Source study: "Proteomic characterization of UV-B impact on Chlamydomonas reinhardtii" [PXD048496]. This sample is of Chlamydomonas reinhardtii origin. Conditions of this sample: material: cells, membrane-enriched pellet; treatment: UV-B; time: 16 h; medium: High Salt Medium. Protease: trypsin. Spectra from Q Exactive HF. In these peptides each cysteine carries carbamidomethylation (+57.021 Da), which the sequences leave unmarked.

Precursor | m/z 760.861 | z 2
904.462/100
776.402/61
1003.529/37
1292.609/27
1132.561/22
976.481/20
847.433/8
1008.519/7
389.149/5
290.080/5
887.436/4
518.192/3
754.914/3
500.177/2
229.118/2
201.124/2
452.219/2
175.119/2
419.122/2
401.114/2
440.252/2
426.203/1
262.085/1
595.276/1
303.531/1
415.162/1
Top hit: VECEVGAPQVNYR - 99%
Theoretical neutral mass: 1519.7089 Da; Explained intensity: 89%; Bond coverage: 8 of 12; Protein: Elongation factor G, chloroplastic (CHLRE_02g076250v5, A0A2K3E076); Neutral mass: 1519.707 Da; Order taken from the database: V1-E2, P8-V10, N11-Y12
Ion assignments: y8 904.462, y6 776.402, y9 1003.529, y11 1292.609, y10 1132.561, y7 847.433, b3 389.149, internal EC 290.080, y8-NH3 887.436, b4 518.192, b4-H2O 500.177, b2 229.118, a2 201.124, y3 452.219, y1 175.119, internal ECE 419.122, internal ECE-H2O 401.114, internal EC-CO 262.085